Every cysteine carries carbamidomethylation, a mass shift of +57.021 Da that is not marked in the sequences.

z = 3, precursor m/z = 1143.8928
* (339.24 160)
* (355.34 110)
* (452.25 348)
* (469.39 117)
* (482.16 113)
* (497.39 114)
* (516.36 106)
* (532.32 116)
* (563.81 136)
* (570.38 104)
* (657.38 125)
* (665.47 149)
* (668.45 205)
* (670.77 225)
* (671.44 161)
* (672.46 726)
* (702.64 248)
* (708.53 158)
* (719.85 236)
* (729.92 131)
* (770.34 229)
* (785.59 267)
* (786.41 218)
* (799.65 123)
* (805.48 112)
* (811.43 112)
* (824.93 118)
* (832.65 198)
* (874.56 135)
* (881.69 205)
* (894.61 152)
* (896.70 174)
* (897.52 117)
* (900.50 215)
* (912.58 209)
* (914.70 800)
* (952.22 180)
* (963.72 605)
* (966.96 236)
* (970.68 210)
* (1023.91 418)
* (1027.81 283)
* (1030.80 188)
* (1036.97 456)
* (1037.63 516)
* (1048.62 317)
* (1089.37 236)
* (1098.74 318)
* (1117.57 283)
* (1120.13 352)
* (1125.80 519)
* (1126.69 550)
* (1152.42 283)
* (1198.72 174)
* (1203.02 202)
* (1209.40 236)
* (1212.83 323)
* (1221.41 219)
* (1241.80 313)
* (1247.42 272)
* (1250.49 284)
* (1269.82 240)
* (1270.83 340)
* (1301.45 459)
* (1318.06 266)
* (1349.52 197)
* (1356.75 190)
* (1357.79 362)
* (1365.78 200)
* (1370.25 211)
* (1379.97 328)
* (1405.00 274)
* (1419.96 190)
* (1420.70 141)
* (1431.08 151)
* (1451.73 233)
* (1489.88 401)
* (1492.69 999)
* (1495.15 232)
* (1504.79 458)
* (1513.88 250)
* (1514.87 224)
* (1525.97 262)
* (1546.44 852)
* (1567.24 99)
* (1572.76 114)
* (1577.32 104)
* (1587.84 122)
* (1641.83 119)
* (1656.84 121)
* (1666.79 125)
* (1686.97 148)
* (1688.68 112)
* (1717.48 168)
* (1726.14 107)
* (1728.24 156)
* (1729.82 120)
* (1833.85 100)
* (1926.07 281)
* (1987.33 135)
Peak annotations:
339.24 → y3
452.25 → y4
672.46 → y6
785.59 → y7
914.70 → y8
1027.81 → y9
1212.83 → y11
1269.82 → y12
1513.88 → y14
1926.07 → y18
963.72 → y18^2
1036.97 → y19^2
912.58 → b8
1098.74 → b10
1357.79 → b12
1504.79 → b13
1379.97 → b25^2
1489.88 → b27^2
1546.44 → b28^2
896.70 → y8-H2O
894.61 → b8-H2O
897.52 → y8-H2O+i
1514.87 → y14+i
Ranking:
1. EK(+8)SPLEGYSVCVFPDSLDEGANIEIGYLPGR(+10) | probable
Monoisotopic mass: 3428.6565 Da; Precursor mass error: +0.0 ppm; Share of listed intensity explained: 34%; Bond coverage: 13 of 30; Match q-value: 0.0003; Protein: Protein/nucleic acid deglycase HchA (hchA, A6QEK3); Taxon: Staphylococcus aureus; Residues whose order the peaks leave open: E1-Y8, S9-V10, C11-V12, P14-L17, D18-E19, A21-N22, G26-Y27, P29-R31

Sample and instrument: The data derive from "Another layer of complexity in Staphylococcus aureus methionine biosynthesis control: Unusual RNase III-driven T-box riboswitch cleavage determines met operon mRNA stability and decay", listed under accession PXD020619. Sample organism: Staphylococcus aureus subsp. aureus str. Newman. Recorded for this sample: strain: Newman; material: cells; medium: chemically defined medium without methionine; treatment: methionine addition after methionine deprivation; dose: 10 mM methionine. The digestion used trypsin. The fragment scans are low resolution (about ±0.5 m/z).